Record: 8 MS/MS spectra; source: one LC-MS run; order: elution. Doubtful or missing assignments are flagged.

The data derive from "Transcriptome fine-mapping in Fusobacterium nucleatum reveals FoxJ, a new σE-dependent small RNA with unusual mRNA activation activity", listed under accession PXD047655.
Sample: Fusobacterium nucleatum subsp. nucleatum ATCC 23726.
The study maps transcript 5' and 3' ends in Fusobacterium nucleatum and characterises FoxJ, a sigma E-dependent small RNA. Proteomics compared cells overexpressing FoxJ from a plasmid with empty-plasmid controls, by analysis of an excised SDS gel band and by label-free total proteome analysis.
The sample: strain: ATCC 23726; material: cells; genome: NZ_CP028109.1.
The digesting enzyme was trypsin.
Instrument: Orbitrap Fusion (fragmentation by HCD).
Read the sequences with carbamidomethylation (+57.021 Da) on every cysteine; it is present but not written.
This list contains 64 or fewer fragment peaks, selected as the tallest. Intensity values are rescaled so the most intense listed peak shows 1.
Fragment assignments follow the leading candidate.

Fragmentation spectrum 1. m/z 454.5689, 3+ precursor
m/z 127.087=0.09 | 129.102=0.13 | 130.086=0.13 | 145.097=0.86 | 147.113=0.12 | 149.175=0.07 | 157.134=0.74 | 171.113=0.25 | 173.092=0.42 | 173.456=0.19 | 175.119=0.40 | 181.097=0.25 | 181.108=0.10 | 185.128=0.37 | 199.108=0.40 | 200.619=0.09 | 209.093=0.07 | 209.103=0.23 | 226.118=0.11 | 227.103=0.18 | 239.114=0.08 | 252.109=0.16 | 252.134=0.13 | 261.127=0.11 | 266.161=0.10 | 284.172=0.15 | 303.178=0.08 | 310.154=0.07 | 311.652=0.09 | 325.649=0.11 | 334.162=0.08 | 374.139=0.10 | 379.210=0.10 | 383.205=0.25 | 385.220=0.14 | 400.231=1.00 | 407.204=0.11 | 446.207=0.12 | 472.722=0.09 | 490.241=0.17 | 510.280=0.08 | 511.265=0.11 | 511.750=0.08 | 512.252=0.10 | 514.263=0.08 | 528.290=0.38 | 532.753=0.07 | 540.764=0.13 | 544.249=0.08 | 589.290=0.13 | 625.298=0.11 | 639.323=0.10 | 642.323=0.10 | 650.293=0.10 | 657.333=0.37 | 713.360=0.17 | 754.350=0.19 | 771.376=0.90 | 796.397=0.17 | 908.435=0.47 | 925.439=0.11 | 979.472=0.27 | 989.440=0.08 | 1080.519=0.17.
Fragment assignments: y1 = 175.119 | y2 = 303.178 | y3 = 400.231 | y3^2+ = 200.619 | y4 = 528.290 | y5 = 657.333 | y6 = 771.376 | y7 = 908.435 | y8 = 979.472 | y8^2+ = 490.241 | y9 = 1080.519 | y9^2+ = 540.764 | y10^2+ = 589.290 | b2 = 185.128 | y3-NH3 = 383.205 | y4-H2O = 510.280 | y4-NH3 = 511.265 | y5-H2O = 639.323 | y6-NH3 = 754.350 | y7-NH3^2+ = 446.207 | a2 = 157.134 | internal TA-CO = 145.097 | internal PT-CO = 171.113 | internal TA = 173.092 | internal PT-H2O = 181.097 | internal AH-CO = 181.108 | internal PT = 199.108 | internal AH = 209.103 | internal QP = 226.118 | internal HN = 252.109 | internal TAH = 310.154 | internal PTAH = 407.204 | internal PTAHNE = 650.293
Hits:
  IAPTAHNEQPQR - secure, 99%
PTMs: none | Precursor error: +0.1 ppm | Bond coverage: 10 of 11 | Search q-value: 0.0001 | Observed mass: 1360.685 Da

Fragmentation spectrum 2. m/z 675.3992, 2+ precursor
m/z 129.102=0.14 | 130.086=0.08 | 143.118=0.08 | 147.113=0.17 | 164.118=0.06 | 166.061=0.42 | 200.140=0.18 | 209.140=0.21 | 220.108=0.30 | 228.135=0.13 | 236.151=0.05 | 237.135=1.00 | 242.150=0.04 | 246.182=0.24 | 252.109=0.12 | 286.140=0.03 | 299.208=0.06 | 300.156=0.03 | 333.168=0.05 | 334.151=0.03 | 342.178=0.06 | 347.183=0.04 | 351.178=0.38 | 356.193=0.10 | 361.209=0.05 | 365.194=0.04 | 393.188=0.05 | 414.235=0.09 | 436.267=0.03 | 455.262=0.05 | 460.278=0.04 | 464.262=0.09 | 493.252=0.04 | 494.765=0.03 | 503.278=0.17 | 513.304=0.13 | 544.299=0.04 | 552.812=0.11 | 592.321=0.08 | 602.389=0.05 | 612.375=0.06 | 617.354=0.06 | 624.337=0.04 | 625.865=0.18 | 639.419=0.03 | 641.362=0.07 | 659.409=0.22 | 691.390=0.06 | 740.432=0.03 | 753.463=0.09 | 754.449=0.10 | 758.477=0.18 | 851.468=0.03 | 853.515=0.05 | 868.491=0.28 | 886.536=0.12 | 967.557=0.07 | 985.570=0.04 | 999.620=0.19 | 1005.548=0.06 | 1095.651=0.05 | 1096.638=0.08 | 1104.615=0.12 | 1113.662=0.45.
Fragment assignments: y1 = 147.113 | y2 = 246.182 | y3 = 361.209 | y4 = 460.278 | b3 = 365.194 | b10 = 1104.615 | b10^2+ = 552.812 | y1-H2O = 129.102 | y1-NH3 = 130.086 | b3-H2O = 347.183 | b10-NH3^2+ = 544.299
Hits:
  IHNLQVGKVDVK - favoured, 80%
  INHLQVGKVDVK - outside chance, 5%
The peaks leave doubt about the order of one residue pair.
Observed mass: 1348.784 Da

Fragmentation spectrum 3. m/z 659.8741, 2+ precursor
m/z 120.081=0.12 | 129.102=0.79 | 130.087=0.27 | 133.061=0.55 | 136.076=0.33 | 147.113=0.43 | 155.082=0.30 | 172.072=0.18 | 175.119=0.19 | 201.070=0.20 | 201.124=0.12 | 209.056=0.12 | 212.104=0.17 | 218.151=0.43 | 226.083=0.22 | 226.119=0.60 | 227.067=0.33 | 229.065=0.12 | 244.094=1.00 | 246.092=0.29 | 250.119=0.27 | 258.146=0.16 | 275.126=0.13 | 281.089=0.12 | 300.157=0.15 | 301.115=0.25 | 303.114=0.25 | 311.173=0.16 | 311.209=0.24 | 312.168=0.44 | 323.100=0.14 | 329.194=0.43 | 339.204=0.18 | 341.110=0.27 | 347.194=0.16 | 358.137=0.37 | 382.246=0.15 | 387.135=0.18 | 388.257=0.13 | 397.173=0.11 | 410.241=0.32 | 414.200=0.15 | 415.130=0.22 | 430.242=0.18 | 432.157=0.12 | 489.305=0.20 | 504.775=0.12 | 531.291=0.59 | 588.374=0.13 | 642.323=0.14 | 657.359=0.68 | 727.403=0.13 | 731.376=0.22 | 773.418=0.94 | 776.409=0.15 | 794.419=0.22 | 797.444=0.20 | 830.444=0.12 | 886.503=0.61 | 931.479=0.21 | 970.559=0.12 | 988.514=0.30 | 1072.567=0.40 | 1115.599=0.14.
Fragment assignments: y1 = 147.113 | y2 = 218.151 | y4 = 388.257 | y5 = 489.305 | y6 = 588.374 | y10 = 970.559 | b7 = 731.376 | b8 = 830.444 | b10 = 988.514 | y1-H2O = 129.102 | y1-NH3 = 130.087 | y2-NH3 = 201.124 | Imm-Y = 136.076
Hits:
  KGYGPEVVTGIAK - uncertain, 50%
  KGYGPEVVTGLAK - uncertain, 50%
Leucine and isoleucine cannot be told apart here.
Observed mass: 1317.734 Da
Probably co-isolated: MNGELIETTPGR [z=2] - y1 = 175.119 | b2 = 246.092 | b3 = 303.114 | y3 = 329.194 | y4 = 430.242 | b4 = 432.157 | y5 = 531.291 | y7 = 773.418 | y8 = 886.503 | y10 = 1072.567

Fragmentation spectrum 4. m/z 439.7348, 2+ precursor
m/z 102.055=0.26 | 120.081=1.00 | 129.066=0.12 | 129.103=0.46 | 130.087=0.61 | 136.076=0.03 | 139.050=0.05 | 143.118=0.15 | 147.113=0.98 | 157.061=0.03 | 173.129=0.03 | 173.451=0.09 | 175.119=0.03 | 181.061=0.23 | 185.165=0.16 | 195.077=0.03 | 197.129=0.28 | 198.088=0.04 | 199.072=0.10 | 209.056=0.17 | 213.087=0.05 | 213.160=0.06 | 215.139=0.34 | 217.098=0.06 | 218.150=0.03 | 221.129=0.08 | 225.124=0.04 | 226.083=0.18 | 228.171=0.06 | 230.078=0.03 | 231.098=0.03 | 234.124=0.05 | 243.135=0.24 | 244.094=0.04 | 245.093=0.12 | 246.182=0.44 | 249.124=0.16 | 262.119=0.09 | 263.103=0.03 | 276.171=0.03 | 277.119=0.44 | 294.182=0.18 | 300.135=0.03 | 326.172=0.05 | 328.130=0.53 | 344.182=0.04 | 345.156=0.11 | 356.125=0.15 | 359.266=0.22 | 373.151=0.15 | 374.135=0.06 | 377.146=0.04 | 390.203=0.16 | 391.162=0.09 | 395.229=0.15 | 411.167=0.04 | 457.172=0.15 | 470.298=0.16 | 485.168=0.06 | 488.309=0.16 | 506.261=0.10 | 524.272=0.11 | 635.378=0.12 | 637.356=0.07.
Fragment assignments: y1 = 147.113 | y2 = 246.182 | y3 = 359.266 | y4 = 488.309 | y5 = 635.378 | b2 = 244.094 | b3 = 391.162 | y1-H2O = 129.103 | y1-NH3 = 130.087 | y2-H2O = 228.171 | y4-H2O = 470.298 | b2-H2O = 226.083 | b3-H2O = 373.151 | b3-NH3 = 374.135 | a1 = 102.055 | internal LV-CO = 185.165 | internal LV = 213.160 | internal EL-CO = 215.139 | internal EL-H2O = 225.124 | internal NF-CO = 234.124 | internal EL = 243.135 | internal FE-CO = 249.124 | internal NF = 262.119 | internal FE = 277.119 | internal FEL = 390.203 | Imm-F = 120.081
Hits:
  ENFELVK - secure, 99%
PTMs: none | Precursor error: +0.6 ppm | Bond coverage: 5 of 6 | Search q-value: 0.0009 | Observed mass: 877.455 Da

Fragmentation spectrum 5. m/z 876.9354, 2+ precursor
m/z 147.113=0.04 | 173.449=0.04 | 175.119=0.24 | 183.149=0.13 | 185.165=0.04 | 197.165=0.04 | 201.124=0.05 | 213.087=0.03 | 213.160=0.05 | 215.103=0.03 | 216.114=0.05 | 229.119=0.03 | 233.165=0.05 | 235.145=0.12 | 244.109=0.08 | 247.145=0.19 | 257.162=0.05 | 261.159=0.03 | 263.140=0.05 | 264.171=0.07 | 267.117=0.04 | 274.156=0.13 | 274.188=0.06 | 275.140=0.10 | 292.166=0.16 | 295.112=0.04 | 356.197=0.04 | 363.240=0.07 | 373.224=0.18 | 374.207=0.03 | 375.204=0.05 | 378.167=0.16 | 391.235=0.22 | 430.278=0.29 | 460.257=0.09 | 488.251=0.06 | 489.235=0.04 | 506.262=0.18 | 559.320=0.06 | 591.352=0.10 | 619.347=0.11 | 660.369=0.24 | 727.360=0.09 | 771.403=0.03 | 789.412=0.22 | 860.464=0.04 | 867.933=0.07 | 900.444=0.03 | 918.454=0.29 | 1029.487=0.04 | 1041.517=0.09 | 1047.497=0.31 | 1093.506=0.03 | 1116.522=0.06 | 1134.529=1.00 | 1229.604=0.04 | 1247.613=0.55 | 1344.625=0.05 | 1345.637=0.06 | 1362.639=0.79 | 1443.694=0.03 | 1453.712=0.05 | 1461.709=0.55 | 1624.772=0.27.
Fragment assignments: y1 = 175.119 | y2 = 274.188 | y4 = 430.278 | y5 = 559.320 | y6 = 660.369 | y7 = 789.412 | y8 = 918.454 | y9 = 1047.497 | y10 = 1134.529 | y11 = 1247.613 | y12 = 1362.639 | y13 = 1461.709 | y14 = 1624.772 | b2 = 292.166 | b3 = 391.235 | b4 = 506.262 | b5 = 619.347 | b9 = 1093.506 | y2-NH3 = 257.162 | y7-H2O = 771.403 | y8-H2O = 900.444 | y9-H2O = 1029.487 | y10-H2O = 1116.522 | y11-H2O = 1229.604 | y12-H2O = 1344.625 | y13-H2O = 1443.694 | b2-H2O = 274.156 | b2-NH3 = 275.140 | b3-H2O = 373.224 | b3-NH3 = 374.207 | b4-H2O = 488.251 | b4-NH3 = 489.235 | a2 = 264.171 | a3 = 363.240 | a5 = 591.352 | p-H2O^2+ = 867.933 | internal LS = 201.124 | internal VD = 215.103 | internal DL = 229.119 | internal YV-CO = 235.145 | internal YV = 263.140 | internal YVD = 378.167 | y12-H2O M+1 = 1345.637
Hits:
  KYVDLSEEETEGVVR - secure, 99%
PTMs: none | Precursor error: -0.9 ppm | Bond coverage: 13 of 14 | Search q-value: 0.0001 | Observed mass: 1751.856 Da

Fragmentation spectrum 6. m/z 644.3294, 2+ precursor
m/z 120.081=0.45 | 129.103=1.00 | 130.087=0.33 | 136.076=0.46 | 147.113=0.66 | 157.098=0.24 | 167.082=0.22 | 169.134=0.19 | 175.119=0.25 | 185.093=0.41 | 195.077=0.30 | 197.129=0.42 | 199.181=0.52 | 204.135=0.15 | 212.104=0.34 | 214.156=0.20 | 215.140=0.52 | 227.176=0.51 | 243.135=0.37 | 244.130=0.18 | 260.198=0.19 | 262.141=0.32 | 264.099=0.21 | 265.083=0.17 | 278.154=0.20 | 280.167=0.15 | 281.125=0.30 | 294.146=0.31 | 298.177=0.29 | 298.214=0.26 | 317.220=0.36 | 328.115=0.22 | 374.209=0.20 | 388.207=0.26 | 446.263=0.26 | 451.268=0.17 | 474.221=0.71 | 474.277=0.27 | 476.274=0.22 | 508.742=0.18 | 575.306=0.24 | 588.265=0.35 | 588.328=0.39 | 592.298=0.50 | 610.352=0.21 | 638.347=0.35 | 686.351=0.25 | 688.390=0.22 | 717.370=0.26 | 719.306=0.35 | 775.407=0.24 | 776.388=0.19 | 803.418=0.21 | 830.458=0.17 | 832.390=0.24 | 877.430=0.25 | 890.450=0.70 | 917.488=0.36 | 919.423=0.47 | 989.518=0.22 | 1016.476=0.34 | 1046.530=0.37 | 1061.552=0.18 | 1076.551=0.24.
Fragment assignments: y1 = 147.113 | y2 = 260.198 | y3 = 317.220 | y4 = 446.263 | y5 = 575.306 | y6 = 688.390 | y7 = 803.418 | y8 = 890.450 | y9 = 989.518 | y10 = 1076.551 | b2 = 212.104 | y1-H2O = 129.103 | y1-NH3 = 130.087 | b2-NH3 = 195.077 | b3-H2O = 281.125
Hits:
  NPSVSDIEEGLK - probable, 90%
PTMs: none | Precursor error: +6.9 ppm | Bond coverage: 10 of 11 | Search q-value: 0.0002 | Observed mass: 1286.644 Da
Probably co-isolated: DGVPSIMNPDDK [z=2] - y2 = 262.141 | y4 = 474.221 | y5 = 588.265 | y6 = 719.306 | y7 = 832.390 | y8 = 919.423 | y9 = 1016.476

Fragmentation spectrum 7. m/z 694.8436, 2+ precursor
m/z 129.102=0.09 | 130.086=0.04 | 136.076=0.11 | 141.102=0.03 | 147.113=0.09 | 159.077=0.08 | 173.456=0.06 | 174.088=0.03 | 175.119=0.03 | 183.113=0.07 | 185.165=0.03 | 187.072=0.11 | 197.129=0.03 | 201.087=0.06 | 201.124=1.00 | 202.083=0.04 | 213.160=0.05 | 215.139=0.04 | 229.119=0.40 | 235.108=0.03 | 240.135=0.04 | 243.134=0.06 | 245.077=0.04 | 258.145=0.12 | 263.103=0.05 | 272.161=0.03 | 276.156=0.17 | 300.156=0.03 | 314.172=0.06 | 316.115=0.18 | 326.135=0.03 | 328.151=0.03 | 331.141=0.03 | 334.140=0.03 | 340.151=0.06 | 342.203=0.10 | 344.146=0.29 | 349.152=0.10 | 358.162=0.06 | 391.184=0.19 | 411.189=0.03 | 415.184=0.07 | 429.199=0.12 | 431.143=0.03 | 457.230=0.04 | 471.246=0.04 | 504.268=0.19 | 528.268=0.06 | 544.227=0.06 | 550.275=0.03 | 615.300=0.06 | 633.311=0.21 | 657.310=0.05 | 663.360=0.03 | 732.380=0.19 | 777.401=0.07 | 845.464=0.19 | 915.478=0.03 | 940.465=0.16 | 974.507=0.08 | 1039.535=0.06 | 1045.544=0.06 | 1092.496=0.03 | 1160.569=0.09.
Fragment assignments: y1 = 147.113 | y2 = 276.156 | y3 = 391.184 | y4 = 504.268 | y5 = 633.311 | y6 = 732.380 | y7 = 845.464 | y8 = 974.507 | y9 = 1045.544 | y10 = 1160.569 | b2 = 229.119 | b3 = 344.146 | b4 = 415.184 | b5 = 544.227 | b6 = 657.310 | y1-H2O = 129.102 | y1-NH3 = 130.086 | y2-H2O = 258.145 | y5-H2O = 615.300 | b3-H2O = 326.135 | a2 = 201.124 | internal DA-CO = 159.077 | internal LV-CO = 185.165 | internal DA = 187.072 | internal AE = 201.087 | internal LV = 213.160 | internal EL-CO = 215.139 | internal EL = 243.134 | internal DE = 245.077 | internal LDA = 300.156 | internal AEL = 314.172 | internal DAE = 316.115 | internal EID-H2O = 340.151 | internal ELV = 342.203 | internal EID = 358.162 | internal LDAE = 429.199 | internal VEID = 457.230 | internal ELVE = 471.246
Hits:
  DLDAELVEIDEK - secure, 99%
PTMs: none | Precursor error: +0.6 ppm | Bond coverage: 10 of 11 | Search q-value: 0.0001 | Observed mass: 1387.673 Da
Probably co-isolated: NSFVYNLNNFR [z=2] - y1 = 175.119 | b2 = 202.083 | b3 = 349.152 | y4 = 550.275 | y5 = 663.360 | y6 = 777.401 | y7 = 940.465 | y8 = 1039.535

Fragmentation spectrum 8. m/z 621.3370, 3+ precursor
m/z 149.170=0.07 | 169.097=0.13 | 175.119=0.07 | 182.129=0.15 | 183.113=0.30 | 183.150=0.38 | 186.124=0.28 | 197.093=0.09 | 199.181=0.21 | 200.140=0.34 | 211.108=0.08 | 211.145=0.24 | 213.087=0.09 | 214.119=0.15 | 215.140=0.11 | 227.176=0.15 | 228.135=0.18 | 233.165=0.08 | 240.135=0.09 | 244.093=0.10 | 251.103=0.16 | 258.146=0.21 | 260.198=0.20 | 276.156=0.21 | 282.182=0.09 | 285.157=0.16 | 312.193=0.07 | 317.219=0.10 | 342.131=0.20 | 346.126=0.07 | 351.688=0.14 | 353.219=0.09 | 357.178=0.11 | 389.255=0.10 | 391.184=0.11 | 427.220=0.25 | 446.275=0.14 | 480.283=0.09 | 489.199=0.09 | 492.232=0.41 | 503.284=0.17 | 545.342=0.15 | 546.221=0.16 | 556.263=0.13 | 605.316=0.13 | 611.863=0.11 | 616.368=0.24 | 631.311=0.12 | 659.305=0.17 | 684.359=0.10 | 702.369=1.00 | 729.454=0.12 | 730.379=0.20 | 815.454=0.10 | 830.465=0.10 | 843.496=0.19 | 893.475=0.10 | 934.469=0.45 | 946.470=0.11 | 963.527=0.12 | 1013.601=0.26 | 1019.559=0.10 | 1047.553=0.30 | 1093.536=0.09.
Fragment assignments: y2 = 276.156 | y3 = 391.184 | y4 = 492.232 | y5 = 605.316 | y6 = 702.369 | y6^2+ = 351.688 | y7 = 815.454 | b3 = 389.255 | b6 = 730.379 | b8 = 934.469 | b9 = 1047.553 | y2-H2O = 258.146 | y6-H2O = 684.359 | b3-H2O^2+ = 186.124 | b6-NH3^2+ = 357.178 | a9 = 1019.559 | internal PIT = 312.193 | internal PDE = 342.131 | internal TDE = 346.126 | internal PITD = 427.220 | internal PDEF = 489.199 | internal PDEFG = 546.221 | internal PITDE = 556.263 | internal PDEFGI = 659.305
Hits:
  KFLPDEFGIIPITDEK - secure, 99%
PTMs: none | Precursor error: +1.0 ppm | Bond coverage: 9 of 15 | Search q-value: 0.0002 | Observed mass: 1860.989 Da